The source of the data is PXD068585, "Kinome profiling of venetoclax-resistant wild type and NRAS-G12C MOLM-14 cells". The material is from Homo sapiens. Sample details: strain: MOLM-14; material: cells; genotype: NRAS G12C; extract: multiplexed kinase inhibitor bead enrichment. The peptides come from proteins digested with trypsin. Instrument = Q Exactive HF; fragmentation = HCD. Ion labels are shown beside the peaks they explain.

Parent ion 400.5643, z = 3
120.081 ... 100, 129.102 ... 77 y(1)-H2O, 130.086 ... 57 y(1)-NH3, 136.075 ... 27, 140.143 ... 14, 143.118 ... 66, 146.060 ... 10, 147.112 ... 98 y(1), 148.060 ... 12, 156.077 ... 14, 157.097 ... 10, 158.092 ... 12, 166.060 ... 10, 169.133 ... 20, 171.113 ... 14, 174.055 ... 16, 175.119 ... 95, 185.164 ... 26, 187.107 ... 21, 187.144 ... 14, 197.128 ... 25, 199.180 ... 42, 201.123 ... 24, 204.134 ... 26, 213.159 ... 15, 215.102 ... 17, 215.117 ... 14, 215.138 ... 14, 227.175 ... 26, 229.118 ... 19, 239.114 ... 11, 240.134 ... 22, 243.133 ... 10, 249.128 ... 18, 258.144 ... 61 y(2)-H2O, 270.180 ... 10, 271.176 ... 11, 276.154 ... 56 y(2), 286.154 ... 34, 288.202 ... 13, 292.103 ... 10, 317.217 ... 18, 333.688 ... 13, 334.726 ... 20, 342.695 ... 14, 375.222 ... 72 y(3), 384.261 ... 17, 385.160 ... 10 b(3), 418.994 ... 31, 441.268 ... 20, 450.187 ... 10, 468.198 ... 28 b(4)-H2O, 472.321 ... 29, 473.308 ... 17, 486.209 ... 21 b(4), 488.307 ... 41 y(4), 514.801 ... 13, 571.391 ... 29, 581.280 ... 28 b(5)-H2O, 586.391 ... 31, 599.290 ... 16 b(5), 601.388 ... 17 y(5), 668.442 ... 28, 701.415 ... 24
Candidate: GW(kyn)HTILIVEK
Confidence: 85%
Competing matches: none
Modifications: oxidation to kynurenine on W2 | Chemical formula: C56H90N14O15 | Calculated mass: 1198.6710 Da | Precursor error: +0.1 ppm | Protein's organism: Homo sapiens | Measured neutral mass: 1198.671 Da